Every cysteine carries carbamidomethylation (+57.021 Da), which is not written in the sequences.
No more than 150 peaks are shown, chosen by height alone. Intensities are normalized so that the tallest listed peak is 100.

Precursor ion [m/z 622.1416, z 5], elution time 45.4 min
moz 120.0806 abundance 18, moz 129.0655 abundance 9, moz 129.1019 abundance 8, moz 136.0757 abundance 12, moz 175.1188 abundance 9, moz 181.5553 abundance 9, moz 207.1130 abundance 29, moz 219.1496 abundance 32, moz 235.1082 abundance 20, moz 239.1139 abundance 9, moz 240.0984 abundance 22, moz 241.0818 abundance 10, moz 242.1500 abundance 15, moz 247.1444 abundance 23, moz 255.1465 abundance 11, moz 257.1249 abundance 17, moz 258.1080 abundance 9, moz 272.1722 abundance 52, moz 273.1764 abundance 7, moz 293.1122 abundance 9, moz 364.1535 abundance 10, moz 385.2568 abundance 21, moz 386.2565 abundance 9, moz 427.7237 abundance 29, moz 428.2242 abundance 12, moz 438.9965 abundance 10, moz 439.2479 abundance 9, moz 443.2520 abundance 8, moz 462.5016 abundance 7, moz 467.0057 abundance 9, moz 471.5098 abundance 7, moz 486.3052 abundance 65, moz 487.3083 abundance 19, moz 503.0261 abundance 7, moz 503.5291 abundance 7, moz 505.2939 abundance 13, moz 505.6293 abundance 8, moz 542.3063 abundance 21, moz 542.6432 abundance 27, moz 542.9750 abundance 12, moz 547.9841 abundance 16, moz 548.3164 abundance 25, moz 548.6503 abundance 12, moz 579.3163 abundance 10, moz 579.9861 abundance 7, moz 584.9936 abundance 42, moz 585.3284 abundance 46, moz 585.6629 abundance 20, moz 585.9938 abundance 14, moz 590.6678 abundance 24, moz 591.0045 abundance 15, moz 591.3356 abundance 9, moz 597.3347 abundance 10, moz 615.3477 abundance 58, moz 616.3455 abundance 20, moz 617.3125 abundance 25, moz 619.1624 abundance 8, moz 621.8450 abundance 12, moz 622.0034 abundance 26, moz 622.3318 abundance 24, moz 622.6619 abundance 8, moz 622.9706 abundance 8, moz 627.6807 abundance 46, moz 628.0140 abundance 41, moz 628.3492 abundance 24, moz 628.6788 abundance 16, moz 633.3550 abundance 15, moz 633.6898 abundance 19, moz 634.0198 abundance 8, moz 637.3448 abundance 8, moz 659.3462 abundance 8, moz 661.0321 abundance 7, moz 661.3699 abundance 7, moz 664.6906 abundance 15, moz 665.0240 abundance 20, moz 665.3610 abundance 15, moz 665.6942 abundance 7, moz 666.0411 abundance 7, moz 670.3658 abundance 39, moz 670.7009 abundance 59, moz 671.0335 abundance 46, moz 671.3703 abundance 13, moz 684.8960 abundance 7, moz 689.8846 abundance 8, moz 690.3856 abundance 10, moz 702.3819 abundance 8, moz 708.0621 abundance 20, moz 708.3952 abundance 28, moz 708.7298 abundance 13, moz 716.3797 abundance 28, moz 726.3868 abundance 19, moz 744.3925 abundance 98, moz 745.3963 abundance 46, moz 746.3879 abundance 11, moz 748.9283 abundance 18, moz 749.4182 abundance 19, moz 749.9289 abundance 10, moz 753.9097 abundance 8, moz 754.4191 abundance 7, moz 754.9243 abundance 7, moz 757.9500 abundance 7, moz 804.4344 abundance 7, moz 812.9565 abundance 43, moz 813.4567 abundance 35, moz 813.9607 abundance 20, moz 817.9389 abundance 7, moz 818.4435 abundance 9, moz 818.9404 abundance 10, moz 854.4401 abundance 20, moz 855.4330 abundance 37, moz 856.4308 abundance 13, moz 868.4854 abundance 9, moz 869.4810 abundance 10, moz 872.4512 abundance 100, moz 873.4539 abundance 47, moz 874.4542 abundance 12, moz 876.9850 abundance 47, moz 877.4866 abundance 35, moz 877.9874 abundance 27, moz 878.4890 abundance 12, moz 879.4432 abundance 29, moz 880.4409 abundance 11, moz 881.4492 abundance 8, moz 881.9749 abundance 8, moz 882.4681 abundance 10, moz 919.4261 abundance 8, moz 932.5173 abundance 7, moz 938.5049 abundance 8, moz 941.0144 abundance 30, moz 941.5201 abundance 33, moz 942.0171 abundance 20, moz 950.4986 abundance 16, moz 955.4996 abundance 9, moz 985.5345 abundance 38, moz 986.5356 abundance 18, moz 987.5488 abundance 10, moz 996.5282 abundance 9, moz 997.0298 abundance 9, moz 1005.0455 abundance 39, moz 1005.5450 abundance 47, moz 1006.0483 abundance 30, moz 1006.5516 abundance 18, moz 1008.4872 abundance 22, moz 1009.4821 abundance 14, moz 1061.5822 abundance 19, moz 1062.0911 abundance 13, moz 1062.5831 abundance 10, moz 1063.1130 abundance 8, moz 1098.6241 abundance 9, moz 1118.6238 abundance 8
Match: VFATKMAKIHLQQQQQQLLQEETLPR
Confidence: almost certain, 99%
Close rivals: none
PTMs: none; Mass error: -1.3 ppm; Intensity explained: 66%; Backbone bonds with an ion: 15 of 25; Species: Homo sapiens; Measured neutral mass: 3105.672 Da
Fragment assignments:
- immonium F, 120.08
- y1+, 175.12
- a2+, 219.15
- QE-H2O internal, 240.10
- LQ internal, 242.15
- b2+, 247.14
- y2-NH3+, 255.15
- QQ internal, 257.12
- QE internal, 258.11
- y2+, 272.17
- y2+ 13C, 273.18
- y3+, 385.26
- y3+ 13C, 386.26
- y7-H2O++, 427.72
- y7-H2O++ 13C, 428.22
- y4+, 486.31
- y4+ 13C, 487.31
- b14+++, 542.31
- b14+++ 13C, 542.64
- b14+++ 13C2, 542.98
- b15+++, 584.99
- b15+++ 13C, 585.33
- b15+++ 13C2, 585.66
- b15+++ 13C3, 585.99
- y5-H2O+, 597.33
- y5+, 615.35
- y5+ 13C, 616.35
- b16+++, 627.68
- b16+++ 13C, 628.01
- b16+++ 13C2, 628.35
- b16+++ 13C3, 628.68
- b17+++, 670.37
- b17+++ 13C, 670.70
- b17+++ 13C2, 671.03
- b17+++ 13C3, 671.37
- b12++, 684.90
- b18+++, 708.06
- b18+++ 13C, 708.40
- b18+++ 13C2, 708.73
- y6-H2O+, 726.39
- y6+, 744.39
- y6+ 13C, 745.40
- b13++, 748.93
- b14++, 812.96
- b14++ 13C, 813.46
- b14++ 13C2, 813.96
- y7-H2O+, 854.44
- y7+, 872.45
- y7+ 13C, 873.45
- y7+ 13C2, 874.45
- b15++, 876.99
- b15++ 13C, 877.49
- b15++ 13C2, 877.99
- b15++ 13C3, 878.49
- b16++, 941.01
- b16++ 13C, 941.52
- b16++ 13C2, 942.02
- y8+, 985.53
- y8+ 13C, 986.54
- b17-NH3++, 996.53
- b17-NH3++ 13C, 997.03
- b17++, 1005.05
- b17++ 13C, 1005.55
- b17++ 13C2, 1006.05
- b17++ 13C3, 1006.55
- b18++, 1061.58
- b18++ 13C, 1062.09
- y9+, 1098.62

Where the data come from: The sample under study is from Homo sapiens. Sample details: strain: HAP1; material: cells; genotype: ADO knockout, transfected with JUNB-FLAG plasmid; health: chronic myelogenous leukemia derived cell line; treatment: non-targeting control siRNA; dose: 25 nM siRNA; medium: IMDM; extract: JUNB-FLAG immunoprecipitation (Flag-Trap), Arg-C digest. Tandem mass spectra were obtained on Orbitrap Eclipse by means of HCD fragmentation.